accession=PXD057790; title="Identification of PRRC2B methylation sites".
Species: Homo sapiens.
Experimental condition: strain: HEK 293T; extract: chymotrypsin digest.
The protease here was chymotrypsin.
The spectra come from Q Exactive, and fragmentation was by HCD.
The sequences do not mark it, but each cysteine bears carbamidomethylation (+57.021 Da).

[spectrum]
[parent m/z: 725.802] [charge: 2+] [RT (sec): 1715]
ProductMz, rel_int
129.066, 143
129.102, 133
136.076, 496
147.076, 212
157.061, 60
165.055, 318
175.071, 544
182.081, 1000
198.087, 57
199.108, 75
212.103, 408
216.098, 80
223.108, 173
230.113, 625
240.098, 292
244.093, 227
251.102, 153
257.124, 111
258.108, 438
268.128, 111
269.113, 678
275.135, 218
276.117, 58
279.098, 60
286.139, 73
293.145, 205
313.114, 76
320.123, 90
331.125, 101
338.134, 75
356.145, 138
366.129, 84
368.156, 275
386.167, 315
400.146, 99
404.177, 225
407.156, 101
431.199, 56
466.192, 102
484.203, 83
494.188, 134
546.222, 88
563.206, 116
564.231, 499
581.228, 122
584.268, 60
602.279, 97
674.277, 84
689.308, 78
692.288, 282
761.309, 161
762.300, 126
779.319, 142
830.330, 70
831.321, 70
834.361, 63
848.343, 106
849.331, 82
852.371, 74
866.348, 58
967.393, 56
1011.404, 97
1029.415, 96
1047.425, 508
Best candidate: SSTQPTSYDQSSY
P(correct): 99%
Modified residues: none
Elemental formula: C60H87N15O27
Monoisotopic mass: 1449.5896 Da
Explained intensity: 74%
Protein match: RNA-binding protein EWS (EWSR1, Q01844)
Protein positions: 196-208
Observed mass: 1449.589 Da
Explained peaks:
- y1, 182.081
- y2, 269.113
- internal TQ, 230.113
- b2, 175.071
- y9, 1047.425
- internal PTSYD, 564.231
- Imm-Y, 136.076
- b3-18, 258.108
- internal TQ-18, 212.103
- b4-18, 386.167
- internal PTSYDQ, 692.288
- internal DQ, 244.093
- b4, 404.177
- a2, 147.076
- y2-18, 251.102
- y3, 356.145
- internal SYDQ, 494.188
- y6, 762.300
- internal PTS-18, 268.128
- y4-18, 466.192
- internal DQS, 331.125
- internal YDQ, 407.156
- b6, 602.279
- y9-18, 1029.415
- internal SYD, 366.129
- y4, 484.203
- y7, 849.331
- internal QS, 216.098
- b7, 689.308
- internal DQS-18, 313.114
- y3-18, 338.134
- internal PT, 199.108
- b8, 852.371
- internal PTS, 286.139
- y7-18, 831.321
- b8-18, 834.361
- internal YD, 279.098
- b2-18, 157.061
- b6-18, 584.268
- b3, 276.117
- internal QS-18, 198.087
- b9, 967.393